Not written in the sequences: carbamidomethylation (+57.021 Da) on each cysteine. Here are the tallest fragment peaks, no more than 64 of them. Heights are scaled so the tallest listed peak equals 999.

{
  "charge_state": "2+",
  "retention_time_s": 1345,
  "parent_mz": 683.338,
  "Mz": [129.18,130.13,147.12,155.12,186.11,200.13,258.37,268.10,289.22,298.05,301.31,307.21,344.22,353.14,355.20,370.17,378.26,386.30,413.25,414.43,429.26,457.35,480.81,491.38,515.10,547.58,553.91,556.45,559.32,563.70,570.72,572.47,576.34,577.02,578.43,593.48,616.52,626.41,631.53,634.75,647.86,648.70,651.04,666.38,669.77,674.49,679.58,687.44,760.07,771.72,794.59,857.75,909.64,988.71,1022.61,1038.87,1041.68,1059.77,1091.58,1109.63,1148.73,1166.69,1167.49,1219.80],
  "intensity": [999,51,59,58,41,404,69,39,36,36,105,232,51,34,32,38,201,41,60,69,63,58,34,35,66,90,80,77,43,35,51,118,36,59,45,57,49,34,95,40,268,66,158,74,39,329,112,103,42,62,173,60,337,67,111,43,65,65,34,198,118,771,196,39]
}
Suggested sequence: AKGSLDDTSIACK
Assignment confidence: 0.99
Not ruled out: none in contention
Modifications: only the fixed ones | Elemental formula: C55H96N16O22S | Calculated monoisotopic mass: 1364.6606 Da | Share of listed intensity explained: 71% | Bonds covered: 12 of 12
Peak annotations:
129.18: y1-H2O
147.12: y1
200.13: b2
289.22: y2-H2O
307.21: y2
344.22: b4
378.26: y3
457.35: b5
491.38: y4
572.47: b6
578.43: y5
647.86: y12(2+)
674.49: parent-H2O(2+)
679.58: y6
687.44: b7
794.59: y7
909.64: y8
988.71: b10
1022.61: y9
1041.68: b11-H2O
1059.77: b11
1091.58: y10-H2O
1109.63: y10
1148.73: y11-H2O
1166.69: y11
1167.49: y11 M+1
1219.80: b12

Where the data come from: Species of origin: Methylorubrum extorquens PA1. Conditions of this sample: strain: PA1; material: bacterial cells. Proteins were cut into peptides with trypsin. Instrument: Orbitrap Fusion; fragmentation: HCD. Expect fragment mass errors of up to 0.5 m/z.